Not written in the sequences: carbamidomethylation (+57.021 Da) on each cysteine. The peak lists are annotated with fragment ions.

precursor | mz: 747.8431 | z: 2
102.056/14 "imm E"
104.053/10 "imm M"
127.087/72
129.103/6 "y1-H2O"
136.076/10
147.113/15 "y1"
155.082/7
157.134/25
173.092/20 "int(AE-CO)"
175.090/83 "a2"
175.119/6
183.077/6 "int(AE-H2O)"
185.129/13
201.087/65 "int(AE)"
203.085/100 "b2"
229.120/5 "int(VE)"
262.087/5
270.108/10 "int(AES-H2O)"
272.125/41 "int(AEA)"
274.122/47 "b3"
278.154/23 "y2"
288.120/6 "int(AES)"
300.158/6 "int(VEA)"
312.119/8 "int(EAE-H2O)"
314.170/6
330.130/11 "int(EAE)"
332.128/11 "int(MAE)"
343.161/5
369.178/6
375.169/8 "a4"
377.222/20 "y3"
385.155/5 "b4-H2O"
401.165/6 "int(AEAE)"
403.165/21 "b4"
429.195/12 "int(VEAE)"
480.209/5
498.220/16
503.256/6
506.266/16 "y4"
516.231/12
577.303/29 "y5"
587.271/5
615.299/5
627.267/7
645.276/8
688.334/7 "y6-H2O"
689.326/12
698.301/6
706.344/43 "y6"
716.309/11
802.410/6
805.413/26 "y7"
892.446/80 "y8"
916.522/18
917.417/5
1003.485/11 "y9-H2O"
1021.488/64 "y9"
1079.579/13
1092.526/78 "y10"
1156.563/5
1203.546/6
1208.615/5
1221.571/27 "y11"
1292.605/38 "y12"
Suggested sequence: AMAEAESVEAEVMK (99%)
PTMs: none; Precursor error: -1.7 ppm; Bond coverage: 12 of 13; From protein: Metacaspase (Tb11.02.0730, Q386I9); Taxon: Trypanosoma brucei; Measured neutral mass: 1493.672 Da; Residues the ladder does not order: A1-M2

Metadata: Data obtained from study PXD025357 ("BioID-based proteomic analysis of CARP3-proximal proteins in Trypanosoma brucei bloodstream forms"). Sample organism: Trypanosoma brucei. The sample: material: cells; time: bloodstream form. The proteins underwent trypsin digestion. For these measurements the instrument was Q Exactive. Charge deconvolution was applied to those fragments whose charge was readable.